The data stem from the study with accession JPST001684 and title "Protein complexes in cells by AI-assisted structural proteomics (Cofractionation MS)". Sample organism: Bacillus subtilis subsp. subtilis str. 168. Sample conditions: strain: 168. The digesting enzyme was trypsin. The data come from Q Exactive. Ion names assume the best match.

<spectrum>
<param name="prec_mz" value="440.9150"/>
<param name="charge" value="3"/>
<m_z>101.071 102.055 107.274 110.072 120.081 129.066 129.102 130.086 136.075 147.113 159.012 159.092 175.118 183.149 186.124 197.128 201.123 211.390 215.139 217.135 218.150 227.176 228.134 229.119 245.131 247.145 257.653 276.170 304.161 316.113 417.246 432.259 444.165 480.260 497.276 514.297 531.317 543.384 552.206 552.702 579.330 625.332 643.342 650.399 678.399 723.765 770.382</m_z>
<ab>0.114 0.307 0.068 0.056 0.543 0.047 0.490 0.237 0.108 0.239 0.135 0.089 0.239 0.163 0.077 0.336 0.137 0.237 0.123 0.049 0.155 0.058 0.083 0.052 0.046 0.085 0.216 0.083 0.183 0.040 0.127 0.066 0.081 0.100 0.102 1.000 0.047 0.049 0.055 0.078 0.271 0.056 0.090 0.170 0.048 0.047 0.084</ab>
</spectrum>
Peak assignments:
175.12  y(1)
304.16  y(2)
417.25  y(3)
514.30  y(4)
257.65  y(4)++
643.34  y(5)
480.26  b(4)
579.33  b(5)
678.40  b(6)
497.28  y(4)-NH3
625.33  y(5)-H2O
650.40  a(6)
186.12  internal-GK
201.12  internal-VE-CO
229.12  internal-VE
247.15  internal-FV
276.17  internal-KF
432.26  internal-GKFV
102.06  imm E
120.08  imm F
Leading candidate: FGKFVVEPLER
Assignment confidence: firm, 99%
Mods: none | Molecular formula: C63H97N15O16 | Theoretical neutral mass: 1319.7238 Da | Precursor mass error: -0.5 ppm | Bond coverage: 7 of 10 | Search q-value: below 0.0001 | Protein: DNA-directed RNA polymerase subunit alpha (rpoA, P20429) | Measured neutral mass: 1319.723 Da